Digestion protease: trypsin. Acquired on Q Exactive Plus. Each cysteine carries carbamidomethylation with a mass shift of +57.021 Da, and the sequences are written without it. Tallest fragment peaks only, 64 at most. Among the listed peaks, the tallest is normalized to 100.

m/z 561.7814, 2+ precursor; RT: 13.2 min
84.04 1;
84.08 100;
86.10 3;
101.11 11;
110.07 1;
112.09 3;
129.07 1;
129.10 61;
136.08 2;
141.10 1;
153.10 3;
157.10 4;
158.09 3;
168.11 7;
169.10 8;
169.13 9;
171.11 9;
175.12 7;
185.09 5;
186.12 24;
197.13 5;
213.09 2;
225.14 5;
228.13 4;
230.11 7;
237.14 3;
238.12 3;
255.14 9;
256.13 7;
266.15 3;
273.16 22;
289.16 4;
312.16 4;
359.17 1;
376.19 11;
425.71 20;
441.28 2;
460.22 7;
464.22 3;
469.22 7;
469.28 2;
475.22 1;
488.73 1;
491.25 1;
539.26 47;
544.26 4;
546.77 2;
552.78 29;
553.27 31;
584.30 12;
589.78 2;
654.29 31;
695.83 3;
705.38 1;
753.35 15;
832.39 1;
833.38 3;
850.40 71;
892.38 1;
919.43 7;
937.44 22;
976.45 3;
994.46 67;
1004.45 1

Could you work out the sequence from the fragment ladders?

The 2+ precursor ion, m/z 561.7814, has neutral mass 1121.548 Da.

y ladder as read from the C-terminus, with water plus a proton (19.018) as the base:
y1 175.12: +156.10 = R
y 289.16: +114.04 = perhaps N, or G + G
y 376.19: +87.03 = S
y 539.26: +163.07 = Y
y 654.29: +115.03 = D
y 753.35: +99.06 = V
y 850.40: +97.05 = P
y 937.44: +87.04 = S
y 994.46: +57.02 = G
Final y -> MH+: 128.10 = K

For the b series, read from the N-terminus and start from a proton (1.007):
b2 186.12: +185.11 = a gap that could be G + K
b3 273.16: +87.04 = S
b5 469.28: +196.12 = a gap that could be P + V
b6 584.30: +115.02 = D

Sequence with mass gaps: KGSPVDYS<114.04>R.

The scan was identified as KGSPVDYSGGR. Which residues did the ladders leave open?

GG accounts for the 114.04 gap (calc. 114.043).
The peptide's calculated mass is 1121.547 Da.

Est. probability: 0.99
Peak annotations: K-NH3 immonium = 84.08 | a1 = 101.11 | R-NH3 immonium = 112.09 | Y immonium = 136.08 | SP-CO internal = 157.10 | y1-NH3 = 158.09 | b2-H2O = 168.11 | b2-NH3 = 169.10 | PV-CO internal = 169.13 | y1 = 175.12 | SP internal = 185.09 | b2 = 186.12 | PV internal = 197.13 | b3-H2O = 255.14 | b3-NH3 = 256.13 | b3 = 273.16 | y3 = 289.16 | PVD internal = 312.16 | y4-NH3 = 359.17 | y4 = 376.19 | y8++ = 425.71 | a5 = 441.28 | y9-H2O++ = 460.22 | y9++ = 469.22 | b5 = 469.28 | PVDY internal = 475.22 | y10-H2O++ = 488.73 | y5 = 539.26 | precursor-H2O++ = 552.78 | precursor-NH3++ = 553.27 | b6 = 584.30 | y6 = 654.29 | y7 = 753.35 | y8-H2O = 832.39 | y8-NH3 = 833.38 | y8 = 850.40 | y9-H2O = 919.43 | y9 = 937.44 | y10-H2O = 976.45 | y10 = 994.46